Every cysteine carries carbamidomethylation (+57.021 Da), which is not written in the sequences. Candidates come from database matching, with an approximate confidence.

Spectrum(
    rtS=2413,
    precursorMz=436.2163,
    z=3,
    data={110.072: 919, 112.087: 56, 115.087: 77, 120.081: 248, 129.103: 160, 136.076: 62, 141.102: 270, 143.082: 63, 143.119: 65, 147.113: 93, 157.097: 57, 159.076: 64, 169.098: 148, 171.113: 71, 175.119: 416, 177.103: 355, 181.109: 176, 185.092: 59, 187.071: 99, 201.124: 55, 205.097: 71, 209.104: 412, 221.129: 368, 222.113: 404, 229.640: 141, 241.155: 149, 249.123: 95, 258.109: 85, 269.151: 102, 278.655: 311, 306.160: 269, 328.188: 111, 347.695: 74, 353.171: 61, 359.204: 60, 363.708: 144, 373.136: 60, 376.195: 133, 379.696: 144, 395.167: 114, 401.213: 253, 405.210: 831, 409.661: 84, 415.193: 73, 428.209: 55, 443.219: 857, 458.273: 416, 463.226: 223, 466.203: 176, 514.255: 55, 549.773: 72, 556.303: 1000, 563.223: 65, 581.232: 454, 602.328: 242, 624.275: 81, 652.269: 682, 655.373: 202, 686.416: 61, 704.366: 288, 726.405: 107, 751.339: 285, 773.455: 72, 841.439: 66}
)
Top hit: HAADADAVIHMR
Assignment confidence: 99%
Could also be: -
Modifications: none; Calculated mass: 1305.6248 Da; Share of listed intensity explained: 59%; Species: Pristionchus pacificus
Peak labels: 110.072 (imm H), 112.087 (imm R-17), 115.087 (internal-AA-28), 143.082 (internal-AA), 143.119 (internal-AV-28), 159.076 (internal-AD-28), 171.113 (internal-AV), 175.119 (y1), 181.109 (a2), 187.071 (internal-AD), 209.104 (b2), 222.113 (y3^2+), 258.109 (internal-AAD), 278.655 (y4^2+), 306.160 (y2), 328.188 (y5^2+), 363.708 (y6^2+), 373.136 (internal-ADAD), 395.167 (b4), 443.219 (y3), 466.203 (b5), 514.255 (y9^2+), 549.773 (y10^2+), 556.303 (y4), 563.223 (b6-18), 581.232 (b6), 624.275 (a7), 652.269 (b7), 655.373 (y5), 726.405 (y6), 751.339 (b8), 841.439 (y7)

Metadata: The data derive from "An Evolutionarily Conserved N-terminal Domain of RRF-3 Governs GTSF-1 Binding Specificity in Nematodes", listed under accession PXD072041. Organisms in this study: Caenorhabditis briggsae and Pristionchus pacificus. The study tests whether the nematode GTSF-1 binds the RNA-dependent RNA polymerase RRF-3, rather than PIWI, across nematode species, and maps the binding domain. Immunoprecipitation with mass spectrometry of GTSF-1 from gravid adult lysates of C. briggsae and P. pacificus was compared with rabbit IgG control pull-downs or gtsf-1 deletion animals, with 4 biological replicates. Proteins were digested with trypsin. Acquired on Q Exactive Plus with HCD.